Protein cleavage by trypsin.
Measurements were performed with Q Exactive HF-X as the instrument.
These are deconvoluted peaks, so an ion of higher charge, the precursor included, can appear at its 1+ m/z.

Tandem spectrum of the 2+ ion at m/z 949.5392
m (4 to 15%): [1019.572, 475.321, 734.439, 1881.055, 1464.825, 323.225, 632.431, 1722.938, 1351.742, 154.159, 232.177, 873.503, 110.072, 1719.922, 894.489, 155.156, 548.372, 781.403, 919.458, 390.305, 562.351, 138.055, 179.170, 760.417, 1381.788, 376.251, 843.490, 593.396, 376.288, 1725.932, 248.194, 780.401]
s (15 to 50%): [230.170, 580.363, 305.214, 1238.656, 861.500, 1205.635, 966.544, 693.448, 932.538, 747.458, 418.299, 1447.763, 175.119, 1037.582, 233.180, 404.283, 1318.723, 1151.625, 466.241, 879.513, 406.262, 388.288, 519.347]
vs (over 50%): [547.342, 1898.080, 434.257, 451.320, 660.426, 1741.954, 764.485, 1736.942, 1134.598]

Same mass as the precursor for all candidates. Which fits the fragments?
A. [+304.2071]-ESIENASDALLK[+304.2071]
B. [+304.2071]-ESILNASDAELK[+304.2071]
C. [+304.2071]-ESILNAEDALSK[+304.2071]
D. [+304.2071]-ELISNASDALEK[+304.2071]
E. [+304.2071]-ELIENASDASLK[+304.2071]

[+304.2071]-ELISNASDALEK[+304.2071], candidate D. Counting the matched b and y ions gives 4 for A, 16 for B, 10 for C, 22 for D and 8 for E.

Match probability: 0.99
Explained peaks:
547.342	b2
1898.080	precursor
434.257	b1
451.320	y1
660.426	b3
764.485	y4
1134.598	b8
580.363	y2
305.214	cleaved tag
1238.656	y9
861.500	b5
1205.635	b9
966.544	y6
693.448	y3
932.538	b6
747.458	b4
1447.763	b11
1037.582	y7
1318.723	b10
1151.625	y8
879.513	y5
406.262	a1
519.347	a2
1019.572	b7
1464.825	y11
632.431	a3
1351.742	y10
562.351	y2-H2O
843.490	b5-H2O